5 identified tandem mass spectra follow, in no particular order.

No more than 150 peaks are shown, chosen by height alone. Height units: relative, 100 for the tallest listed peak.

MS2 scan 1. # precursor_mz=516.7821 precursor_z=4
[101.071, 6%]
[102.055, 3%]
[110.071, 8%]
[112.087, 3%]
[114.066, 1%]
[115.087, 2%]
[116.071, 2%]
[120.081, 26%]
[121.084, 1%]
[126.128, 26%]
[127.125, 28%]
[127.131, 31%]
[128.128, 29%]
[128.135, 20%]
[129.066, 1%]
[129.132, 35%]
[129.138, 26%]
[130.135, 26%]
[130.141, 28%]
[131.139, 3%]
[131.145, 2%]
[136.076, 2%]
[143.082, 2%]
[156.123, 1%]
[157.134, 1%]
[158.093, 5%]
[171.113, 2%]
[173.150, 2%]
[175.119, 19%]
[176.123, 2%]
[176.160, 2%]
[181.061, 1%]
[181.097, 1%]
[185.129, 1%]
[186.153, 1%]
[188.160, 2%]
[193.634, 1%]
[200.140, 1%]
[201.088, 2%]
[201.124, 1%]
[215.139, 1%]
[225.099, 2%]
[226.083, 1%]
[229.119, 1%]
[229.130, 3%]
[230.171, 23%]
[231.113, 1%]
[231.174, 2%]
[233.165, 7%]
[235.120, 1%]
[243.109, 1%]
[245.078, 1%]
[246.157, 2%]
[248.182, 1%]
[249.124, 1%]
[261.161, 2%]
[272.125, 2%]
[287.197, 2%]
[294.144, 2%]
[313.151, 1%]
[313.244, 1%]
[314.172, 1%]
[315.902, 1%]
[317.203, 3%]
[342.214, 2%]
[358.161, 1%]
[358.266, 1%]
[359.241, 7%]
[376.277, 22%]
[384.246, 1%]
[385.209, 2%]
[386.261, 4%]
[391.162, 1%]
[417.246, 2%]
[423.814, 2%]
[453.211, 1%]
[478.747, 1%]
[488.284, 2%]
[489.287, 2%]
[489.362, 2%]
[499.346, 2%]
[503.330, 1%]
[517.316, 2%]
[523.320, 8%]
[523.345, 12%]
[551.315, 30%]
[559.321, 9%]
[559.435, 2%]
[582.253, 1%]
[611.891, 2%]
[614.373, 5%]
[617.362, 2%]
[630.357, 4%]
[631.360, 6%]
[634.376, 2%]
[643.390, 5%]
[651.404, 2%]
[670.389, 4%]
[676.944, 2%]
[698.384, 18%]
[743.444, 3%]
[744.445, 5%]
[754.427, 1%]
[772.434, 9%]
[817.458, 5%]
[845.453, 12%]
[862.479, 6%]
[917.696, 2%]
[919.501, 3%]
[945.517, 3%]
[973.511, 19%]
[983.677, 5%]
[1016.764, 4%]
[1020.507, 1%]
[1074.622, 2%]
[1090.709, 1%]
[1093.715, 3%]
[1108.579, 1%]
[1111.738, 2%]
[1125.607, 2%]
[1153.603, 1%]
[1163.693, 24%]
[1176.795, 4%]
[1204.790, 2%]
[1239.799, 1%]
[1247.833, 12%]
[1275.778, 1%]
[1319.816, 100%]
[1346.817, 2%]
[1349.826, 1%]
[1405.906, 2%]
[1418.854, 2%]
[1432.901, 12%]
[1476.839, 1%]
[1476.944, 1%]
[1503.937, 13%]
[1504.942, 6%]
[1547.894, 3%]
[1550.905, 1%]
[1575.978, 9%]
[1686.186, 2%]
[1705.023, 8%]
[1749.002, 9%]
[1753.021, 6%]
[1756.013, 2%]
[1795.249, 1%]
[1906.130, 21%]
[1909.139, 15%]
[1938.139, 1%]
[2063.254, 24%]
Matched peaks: 376.28 [y1 +K[TMT6plex]], 523.35 [y2 +F], 651.40 [y3 +Q], 317.20 [b1 +[TMT6plex]-S], 551.32 [b3 +PH], 698.38 [b4 +F], 845.45 [b5 +F], 973.51 [b6 +Q], 358.27 [y1-H2O], 634.38 [y3-NH3], 478.75 [b6-NH3(2+)], 1153.60 [b8-H2O], 386.26 [a2], 523.32 [a3], 670.39 [a4], 817.46 [a5], 945.52 [a6], 313.15 [PTN internal], 101.07 [imm(Q)], 110.07 [imm(H)], 120.08 [imm(F)], 230.17 [intact tag], 126.13 [reporter], 127.13 [reporter], 127.13 [reporter], 128.13 [reporter], 128.14 [reporter], 129.13 [reporter], 129.14 [reporter], 130.14 [reporter], 130.14 [reporter], 131.14 [reporter], 131.15 [reporter], 121.08 [imm(F) isotope], 231.17 [intact tag isotope]
Plausible peptides:
* [TMT6plex]-SPHFFQPTNQQFK[TMT6plex] [firm, 99%]
Matched intensity: 48%; Backbone bonds with an ion: 8 of 12; Protein match: THO complex subunit 1 (THOC1, Q96FV9); Neutral mass: 2063.099 Da

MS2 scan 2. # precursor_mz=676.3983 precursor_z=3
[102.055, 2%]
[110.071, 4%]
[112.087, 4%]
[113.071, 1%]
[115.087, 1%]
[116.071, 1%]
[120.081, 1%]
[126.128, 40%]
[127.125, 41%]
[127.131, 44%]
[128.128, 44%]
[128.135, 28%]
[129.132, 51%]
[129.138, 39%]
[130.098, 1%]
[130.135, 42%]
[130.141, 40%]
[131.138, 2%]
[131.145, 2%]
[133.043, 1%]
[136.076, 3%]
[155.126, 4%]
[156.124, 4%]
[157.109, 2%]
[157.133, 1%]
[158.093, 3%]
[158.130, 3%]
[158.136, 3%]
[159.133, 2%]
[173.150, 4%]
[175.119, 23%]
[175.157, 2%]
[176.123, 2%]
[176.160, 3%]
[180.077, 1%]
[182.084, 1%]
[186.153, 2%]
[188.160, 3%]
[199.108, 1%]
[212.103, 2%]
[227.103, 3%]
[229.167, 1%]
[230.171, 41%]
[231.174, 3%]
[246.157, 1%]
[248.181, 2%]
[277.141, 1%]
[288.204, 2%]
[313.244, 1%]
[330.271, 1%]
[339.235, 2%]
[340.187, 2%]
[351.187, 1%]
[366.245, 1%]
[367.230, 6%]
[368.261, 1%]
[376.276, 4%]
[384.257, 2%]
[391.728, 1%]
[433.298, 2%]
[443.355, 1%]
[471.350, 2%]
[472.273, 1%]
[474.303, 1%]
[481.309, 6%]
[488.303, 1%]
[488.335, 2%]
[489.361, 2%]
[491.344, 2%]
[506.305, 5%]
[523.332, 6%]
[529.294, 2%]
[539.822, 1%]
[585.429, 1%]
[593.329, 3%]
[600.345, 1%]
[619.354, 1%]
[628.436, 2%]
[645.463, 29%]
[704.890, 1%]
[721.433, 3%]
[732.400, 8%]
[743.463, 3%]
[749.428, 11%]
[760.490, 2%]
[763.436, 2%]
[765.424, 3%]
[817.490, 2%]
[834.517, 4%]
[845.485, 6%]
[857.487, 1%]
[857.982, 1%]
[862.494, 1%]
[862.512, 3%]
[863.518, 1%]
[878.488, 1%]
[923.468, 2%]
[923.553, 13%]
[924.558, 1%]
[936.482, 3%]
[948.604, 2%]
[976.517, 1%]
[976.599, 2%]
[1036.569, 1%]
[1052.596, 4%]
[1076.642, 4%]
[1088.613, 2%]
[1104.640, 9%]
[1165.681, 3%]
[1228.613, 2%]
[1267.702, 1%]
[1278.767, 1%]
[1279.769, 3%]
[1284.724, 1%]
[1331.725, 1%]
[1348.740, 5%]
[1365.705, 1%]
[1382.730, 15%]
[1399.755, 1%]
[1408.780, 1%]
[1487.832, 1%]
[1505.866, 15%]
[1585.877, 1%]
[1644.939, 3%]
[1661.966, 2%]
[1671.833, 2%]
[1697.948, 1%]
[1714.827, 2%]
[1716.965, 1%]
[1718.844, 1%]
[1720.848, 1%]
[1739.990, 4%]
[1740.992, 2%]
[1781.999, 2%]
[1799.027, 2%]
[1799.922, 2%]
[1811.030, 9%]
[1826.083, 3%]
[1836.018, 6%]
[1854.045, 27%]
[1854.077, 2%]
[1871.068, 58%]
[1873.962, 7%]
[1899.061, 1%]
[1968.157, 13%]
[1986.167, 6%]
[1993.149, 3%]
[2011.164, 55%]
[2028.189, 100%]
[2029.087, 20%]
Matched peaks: 175.12 [y1 +R], 288.20 [y2 +L], 645.46 [y3 +K[TMT6plex]], 760.49 [y4 +D], 923.55 [y5 +Y], 1052.60 [y6 +E], 1165.68 [y7 +I], 1278.77 [y8 +L], 367.23 [b1 +[TMT6plex]-H], 523.33 [b2 +R], 749.43 [b4 +PE], 862.51 [b5 +L], 488.30 [b6(2+) +I], 1104.64 [b7 +E], 1267.70 [b8 +Y], 1382.73 [b9 +D], 1739.99 [b10 +K[TMT6plex]], 157.11 [y1-H2O], 158.09 [y1-NH3], 628.44 [y3-NH3], 743.46 [y4-NH3], 1487.83 [y10-NH3], 506.31 [b2-NH3], 732.40 [b4-NH3], 845.49 [b5-NH3], 1365.71 [b9-NH3], 339.24 [a1], 721.43 [a4], 834.52 [a5], 1076.64 [a7], 340.19 [PEL internal], 102.06 [imm(E)], 110.07 [imm(H)], 112.09 [imm(R-NH3)], 136.08 [imm(Y)], 230.17 [intact tag], 126.13 [reporter], 127.13 [reporter], 127.13 [reporter], 128.13 [reporter], 128.14 [reporter], 129.13 [reporter], 129.14 [reporter], 130.14 [reporter], 130.14 [reporter], 131.14 [reporter], 131.15 [reporter], 176.12 [y1 isotope], 231.17 [intact tag isotope], 863.52 [b5 isotope], 924.56 [y5 isotope], 1740.99 [b10 isotope]
Plausible peptides:
* [TMT6plex]-HRPELIEYDK[TMT6plex]LR [firm, 99%]
Matched intensity: 56%; Backbone bonds with an ion: 10 of 11; Protein match: Alpha-actinin-4 (ACTN4, O43707); Neutral mass: 2026.173 Da

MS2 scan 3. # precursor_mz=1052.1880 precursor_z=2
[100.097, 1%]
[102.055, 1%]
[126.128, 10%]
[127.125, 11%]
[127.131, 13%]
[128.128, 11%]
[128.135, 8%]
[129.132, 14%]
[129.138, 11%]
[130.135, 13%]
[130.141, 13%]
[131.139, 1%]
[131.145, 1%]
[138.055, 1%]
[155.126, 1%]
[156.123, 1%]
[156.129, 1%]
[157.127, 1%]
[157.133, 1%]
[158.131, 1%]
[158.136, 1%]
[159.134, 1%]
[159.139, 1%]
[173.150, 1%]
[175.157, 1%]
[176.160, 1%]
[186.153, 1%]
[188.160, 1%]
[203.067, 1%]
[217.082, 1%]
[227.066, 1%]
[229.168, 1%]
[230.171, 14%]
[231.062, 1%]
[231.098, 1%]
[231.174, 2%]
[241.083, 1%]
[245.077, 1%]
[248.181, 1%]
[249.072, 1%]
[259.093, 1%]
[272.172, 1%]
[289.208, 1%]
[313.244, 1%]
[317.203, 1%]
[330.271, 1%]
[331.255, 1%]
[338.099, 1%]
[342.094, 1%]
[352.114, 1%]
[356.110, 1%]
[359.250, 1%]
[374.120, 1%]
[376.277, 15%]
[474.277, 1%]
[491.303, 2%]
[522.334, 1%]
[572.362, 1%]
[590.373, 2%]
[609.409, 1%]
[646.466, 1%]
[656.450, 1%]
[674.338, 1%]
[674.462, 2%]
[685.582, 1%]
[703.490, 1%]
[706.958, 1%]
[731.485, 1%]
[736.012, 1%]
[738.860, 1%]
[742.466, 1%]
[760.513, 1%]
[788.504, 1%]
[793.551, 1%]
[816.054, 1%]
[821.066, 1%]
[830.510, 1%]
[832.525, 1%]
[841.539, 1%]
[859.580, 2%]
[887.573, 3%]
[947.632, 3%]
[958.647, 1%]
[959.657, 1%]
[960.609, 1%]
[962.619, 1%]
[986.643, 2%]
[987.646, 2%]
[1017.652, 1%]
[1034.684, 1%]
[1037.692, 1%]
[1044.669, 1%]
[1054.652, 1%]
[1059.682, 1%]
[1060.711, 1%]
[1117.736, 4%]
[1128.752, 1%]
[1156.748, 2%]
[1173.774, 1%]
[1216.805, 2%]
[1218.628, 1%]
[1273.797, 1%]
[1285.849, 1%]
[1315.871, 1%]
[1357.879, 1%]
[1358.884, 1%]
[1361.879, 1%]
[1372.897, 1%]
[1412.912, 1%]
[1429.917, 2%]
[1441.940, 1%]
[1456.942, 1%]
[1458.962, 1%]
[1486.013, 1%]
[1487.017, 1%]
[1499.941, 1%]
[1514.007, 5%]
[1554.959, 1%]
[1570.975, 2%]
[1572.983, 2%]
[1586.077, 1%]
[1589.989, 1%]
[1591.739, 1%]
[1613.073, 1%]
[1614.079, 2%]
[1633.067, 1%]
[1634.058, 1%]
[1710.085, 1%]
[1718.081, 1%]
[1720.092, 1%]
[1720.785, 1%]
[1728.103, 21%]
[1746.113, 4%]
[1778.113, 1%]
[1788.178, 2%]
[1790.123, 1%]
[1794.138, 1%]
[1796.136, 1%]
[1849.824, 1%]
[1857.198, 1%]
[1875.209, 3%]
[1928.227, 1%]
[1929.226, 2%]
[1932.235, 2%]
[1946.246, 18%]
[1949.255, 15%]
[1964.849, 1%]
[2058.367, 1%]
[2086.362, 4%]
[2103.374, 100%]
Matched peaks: 376.28 [y1 +K[TMT6plex]], 491.30 [y2 +D], 590.37 [y3 +V], 947.63 [y4 +K[TMT6plex]], 1060.71 [y5 +I], 1117.74 [y6 +G], 1216.81 [y7 +V], 1315.87 [y8 +V], 1372.90 [y9 +G], 1429.92 [y10 +G], 317.20 [b1 +[TMT6plex]-S], 674.46 [b2 +K[TMT6plex]], 731.49 [b3 +G], 788.50 [b4 +G], 887.57 [b5 +V], 986.64 [b6 +V], 522.33 [b7(2+) +G], 1156.75 [b8 +I], 1514.01 [b9 +K[TMT6plex]], 1613.07 [b10 +V], 1728.10 [b11 +D], 359.25 [y1-NH3], 474.28 [y2-NH3], 572.36 [y3-H2O], 656.45 [b2-H2O], 1710.09 [b11-H2O], 289.21 [a1], 646.47 [a2], 703.49 [a3], 760.51 [a4], 859.58 [a5], 958.65 [a6], 1128.75 [a8], 1486.01 [a9], 2103.37 [precursor], 230.17 [intact tag], 126.13 [reporter], 127.13 [reporter], 127.13 [reporter], 128.13 [reporter], 128.14 [reporter], 129.13 [reporter], 129.14 [reporter], 130.14 [reporter], 130.14 [reporter], 131.14 [reporter], 131.15 [reporter], 231.17 [intact tag isotope], 959.66 [a6 isotope], 987.65 [b6 isotope], 1487.02 [a9 isotope]
Plausible peptides:
* [TMT6plex]-SK[TMT6plex]GGVVGIK[TMT6plex]VDK[TMT6plex] [firm, 99%]
Matched intensity: 78%; Backbone bonds with an ion: 11 of 11; Protein match: Fructose-bisphosphate aldolase A (ALDOA, P04075); Neutral mass: 2102.361 Da

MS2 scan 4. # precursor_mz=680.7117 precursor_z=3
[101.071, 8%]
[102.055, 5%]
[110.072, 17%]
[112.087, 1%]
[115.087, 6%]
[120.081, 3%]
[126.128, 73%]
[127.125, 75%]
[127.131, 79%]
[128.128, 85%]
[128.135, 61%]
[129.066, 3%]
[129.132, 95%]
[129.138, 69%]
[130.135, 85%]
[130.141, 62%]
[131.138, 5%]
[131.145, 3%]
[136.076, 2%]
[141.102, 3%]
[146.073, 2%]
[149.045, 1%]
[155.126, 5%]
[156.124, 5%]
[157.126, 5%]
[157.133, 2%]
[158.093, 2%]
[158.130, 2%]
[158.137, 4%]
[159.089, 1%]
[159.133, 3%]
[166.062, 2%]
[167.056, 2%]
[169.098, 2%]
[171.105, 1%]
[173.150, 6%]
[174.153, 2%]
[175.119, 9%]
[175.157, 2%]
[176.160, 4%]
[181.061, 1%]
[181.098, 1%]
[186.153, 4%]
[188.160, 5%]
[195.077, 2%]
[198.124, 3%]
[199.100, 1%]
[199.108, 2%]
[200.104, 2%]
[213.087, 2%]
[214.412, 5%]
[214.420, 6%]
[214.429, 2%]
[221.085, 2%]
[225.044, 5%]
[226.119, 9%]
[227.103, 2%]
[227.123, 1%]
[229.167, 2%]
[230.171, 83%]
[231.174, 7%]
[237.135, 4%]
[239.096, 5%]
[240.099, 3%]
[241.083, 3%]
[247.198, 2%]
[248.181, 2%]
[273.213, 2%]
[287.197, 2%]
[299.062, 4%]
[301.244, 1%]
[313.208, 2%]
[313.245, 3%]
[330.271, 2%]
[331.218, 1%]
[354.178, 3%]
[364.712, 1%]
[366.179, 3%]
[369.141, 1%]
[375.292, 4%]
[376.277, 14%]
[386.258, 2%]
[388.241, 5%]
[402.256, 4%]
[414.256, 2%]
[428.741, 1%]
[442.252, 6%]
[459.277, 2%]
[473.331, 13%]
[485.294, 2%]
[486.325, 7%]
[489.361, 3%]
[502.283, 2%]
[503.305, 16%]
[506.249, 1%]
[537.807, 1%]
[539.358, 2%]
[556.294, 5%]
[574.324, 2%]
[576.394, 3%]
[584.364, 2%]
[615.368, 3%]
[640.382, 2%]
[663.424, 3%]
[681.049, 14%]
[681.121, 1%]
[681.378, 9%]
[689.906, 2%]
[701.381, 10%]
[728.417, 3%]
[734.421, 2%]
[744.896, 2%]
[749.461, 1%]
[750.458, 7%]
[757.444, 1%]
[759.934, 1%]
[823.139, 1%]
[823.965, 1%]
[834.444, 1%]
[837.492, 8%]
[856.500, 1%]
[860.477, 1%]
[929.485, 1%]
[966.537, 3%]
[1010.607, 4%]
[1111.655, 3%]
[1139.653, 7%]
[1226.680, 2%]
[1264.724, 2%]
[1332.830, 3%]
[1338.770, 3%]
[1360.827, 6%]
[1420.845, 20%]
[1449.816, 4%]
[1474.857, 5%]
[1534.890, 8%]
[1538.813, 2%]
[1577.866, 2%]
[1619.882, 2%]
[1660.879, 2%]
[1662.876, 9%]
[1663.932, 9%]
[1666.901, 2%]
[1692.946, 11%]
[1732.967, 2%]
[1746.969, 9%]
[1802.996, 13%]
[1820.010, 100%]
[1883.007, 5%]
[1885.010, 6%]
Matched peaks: 376.28 [y1 +K[TMT6plex]], 489.36 [y2 +L], 576.39 [y3 +S], 663.42 [y4 +S], 750.46 [y5 +S], 837.49 [y6 +S], 966.54 [y7 +E], 1420.85 [y9 +PK[TMT6plex]], 1534.89 [y10 +N], 1663.93 [y11 +E], 506.25 [b2 +[TMT6plex]-M[Oxidation]E], 537.81 [b5(2+) +NPK[TMT6plex]], 442.25 [b2-CH4SO], 556.29 [b3-CH4SO], 1010.61 [b5-CH4SO], 1139.65 [b6-CH4SO], 1226.68 [b7-CH4SO], 102.06 [imm(E)], 230.17 [intact tag], 126.13 [reporter], 127.13 [reporter], 127.13 [reporter], 128.13 [reporter], 128.14 [reporter], 129.13 [reporter], 129.14 [reporter], 130.14 [reporter], 130.14 [reporter], 131.14 [reporter], 131.15 [reporter], 231.17 [intact tag isotope]
Plausible peptides:
* [TMT6plex]-M[Oxidation]ENPK[TMT6plex]ESSSSLK[TMT6plex] [good, 90%]
Matched intensity: 63%; Backbone bonds with an ion: 10 of 11; Protein match: General transcription factor 3C polypeptide 1 (GTF3C1, Q12789); Neutral mass: 2039.113 Da

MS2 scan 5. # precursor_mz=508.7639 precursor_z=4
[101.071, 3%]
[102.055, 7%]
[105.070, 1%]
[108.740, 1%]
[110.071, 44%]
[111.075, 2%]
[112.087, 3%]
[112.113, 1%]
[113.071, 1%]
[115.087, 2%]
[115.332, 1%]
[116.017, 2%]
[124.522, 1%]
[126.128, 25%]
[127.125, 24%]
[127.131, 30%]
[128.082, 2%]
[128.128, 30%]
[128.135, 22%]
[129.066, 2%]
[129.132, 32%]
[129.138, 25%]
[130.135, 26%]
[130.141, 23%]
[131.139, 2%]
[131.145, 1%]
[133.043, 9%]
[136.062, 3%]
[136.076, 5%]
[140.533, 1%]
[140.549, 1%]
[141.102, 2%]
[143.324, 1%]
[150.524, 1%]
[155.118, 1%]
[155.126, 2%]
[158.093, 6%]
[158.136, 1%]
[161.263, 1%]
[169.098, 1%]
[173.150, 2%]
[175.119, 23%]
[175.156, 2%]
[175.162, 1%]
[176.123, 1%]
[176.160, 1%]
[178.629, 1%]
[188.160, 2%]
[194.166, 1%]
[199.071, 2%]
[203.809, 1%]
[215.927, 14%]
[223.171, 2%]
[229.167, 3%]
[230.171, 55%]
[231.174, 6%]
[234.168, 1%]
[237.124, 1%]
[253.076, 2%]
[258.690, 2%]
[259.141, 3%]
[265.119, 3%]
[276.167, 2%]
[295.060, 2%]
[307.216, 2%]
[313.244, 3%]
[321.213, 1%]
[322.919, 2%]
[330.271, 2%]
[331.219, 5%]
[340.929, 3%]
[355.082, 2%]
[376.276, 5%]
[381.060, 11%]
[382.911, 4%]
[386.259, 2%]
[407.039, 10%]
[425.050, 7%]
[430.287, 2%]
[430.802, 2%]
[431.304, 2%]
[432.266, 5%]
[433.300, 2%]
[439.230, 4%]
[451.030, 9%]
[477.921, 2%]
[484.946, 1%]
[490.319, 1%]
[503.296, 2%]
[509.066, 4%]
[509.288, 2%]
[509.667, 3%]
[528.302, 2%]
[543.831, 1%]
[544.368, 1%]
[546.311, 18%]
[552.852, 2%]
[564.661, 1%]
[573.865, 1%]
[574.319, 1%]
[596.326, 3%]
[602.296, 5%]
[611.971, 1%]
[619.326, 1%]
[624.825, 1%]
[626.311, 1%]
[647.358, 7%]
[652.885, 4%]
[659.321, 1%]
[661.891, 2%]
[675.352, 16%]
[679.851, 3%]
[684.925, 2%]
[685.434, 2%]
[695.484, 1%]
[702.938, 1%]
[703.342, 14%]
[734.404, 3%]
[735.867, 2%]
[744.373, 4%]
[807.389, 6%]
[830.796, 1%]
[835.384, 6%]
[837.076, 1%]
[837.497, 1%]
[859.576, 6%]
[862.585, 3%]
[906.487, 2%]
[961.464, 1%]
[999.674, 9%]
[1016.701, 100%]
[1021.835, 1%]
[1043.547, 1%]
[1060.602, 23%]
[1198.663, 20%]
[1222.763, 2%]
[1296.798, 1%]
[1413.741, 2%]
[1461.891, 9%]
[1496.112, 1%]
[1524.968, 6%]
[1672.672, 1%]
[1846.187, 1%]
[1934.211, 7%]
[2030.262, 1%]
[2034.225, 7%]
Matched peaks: 175.12 [y1 +R], 276.17 [y2 +T], 439.23 [y3 +Y], 602.30 [y4 +Y], 703.34 [y5 +T], 1060.60 [y6 +K[TMT6plex]], 331.22 [b1 +[TMT6plex]-T], 432.27 [b2 +T], 546.31 [b3 +N], 675.35 [b4 +E], 835.38 [b5 +C[Carbamidomethyl]], 158.09 [y1-NH3], 259.14 [y2-NH3], 528.30 [b3-H2O], 647.36 [a4], 807.39 [a5], 102.06 [imm(E)], 110.07 [imm(H)], 112.09 [imm(R-NH3)], 133.04 [imm(C(cam))], 136.08 [imm(Y)], 230.17 [intact tag], 126.13 [reporter], 127.13 [reporter], 127.13 [reporter], 128.13 [reporter], 128.14 [reporter], 129.13 [reporter], 129.14 [reporter], 130.14 [reporter], 130.14 [reporter], 131.14 [reporter], 131.15 [reporter], 111.08 [imm(H) isotope], 176.12 [y1 isotope], 231.17 [intact tag isotope]
Plausible peptides:
* [TMT6plex]-TTNEC[Carbamidomethyl]HK[TMT6plex]TYYTR [firm, 99%]
Matched intensity: 57%; Backbone bonds with an ion: 11 of 11; Protein match: ARL14 effector protein (ARL14EP, Q8N8R7); Neutral mass: 2031.026 Da

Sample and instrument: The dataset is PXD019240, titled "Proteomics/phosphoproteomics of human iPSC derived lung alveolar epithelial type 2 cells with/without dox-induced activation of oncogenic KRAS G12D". Source species: Homo sapiens. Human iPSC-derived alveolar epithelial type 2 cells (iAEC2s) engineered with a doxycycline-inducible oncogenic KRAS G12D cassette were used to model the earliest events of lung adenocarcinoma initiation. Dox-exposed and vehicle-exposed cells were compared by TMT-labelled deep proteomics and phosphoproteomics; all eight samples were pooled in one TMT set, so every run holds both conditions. Proteins were subjected to digestion with trypsin. Data acquired on Q Exactive HF-X. Fragments with a clear isotope pattern were recalculated as singly charged ions.